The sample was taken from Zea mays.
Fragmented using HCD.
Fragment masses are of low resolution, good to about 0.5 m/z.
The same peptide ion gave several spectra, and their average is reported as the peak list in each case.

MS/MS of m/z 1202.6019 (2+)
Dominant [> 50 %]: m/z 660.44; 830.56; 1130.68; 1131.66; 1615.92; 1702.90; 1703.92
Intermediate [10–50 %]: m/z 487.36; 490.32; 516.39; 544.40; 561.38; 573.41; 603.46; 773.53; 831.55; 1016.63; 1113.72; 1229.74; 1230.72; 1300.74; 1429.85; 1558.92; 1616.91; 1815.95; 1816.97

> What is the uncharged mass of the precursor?
Computed: 2403.189 Da. Method: (m/z − 1.00728) × 2.

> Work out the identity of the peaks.
516.39 y4; 573.41 y5; 660.44 y6; 773.53 y7; 830.56 y8; 1016.63 y9; 1130.68 y10; 1229.74 y11; 1300.74 y12; 1429.85 y13; 1558.92 y14; 1615.92 y15; 1702.90 y16; 1815.95 y17; 1113.72 y10-NH3; 561.38 a6; 831.55 y8 isotope; 1131.66 y10 isotope; 1230.72 y11 isotope; 1616.91 y15 isotope; 1703.92 y16 isotope; 1816.97 y17 isotope

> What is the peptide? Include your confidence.
VEGVGFISGEEAVNWGLSGPMLR - confident

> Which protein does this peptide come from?
NAD(P)H-quinone oxidoreductase subunit H, chloroplastic (ndhH, P25709), residues 203 to 225.

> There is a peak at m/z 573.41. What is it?
The ion y5 gives the peak at m/z 573.41; it corresponds to the last 5 residues (GPMLR), charge 1+.

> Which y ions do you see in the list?
y4, y5, y6, y7, y8, y9, y10, y11, y12, y13, y14, y15, y16 and y17.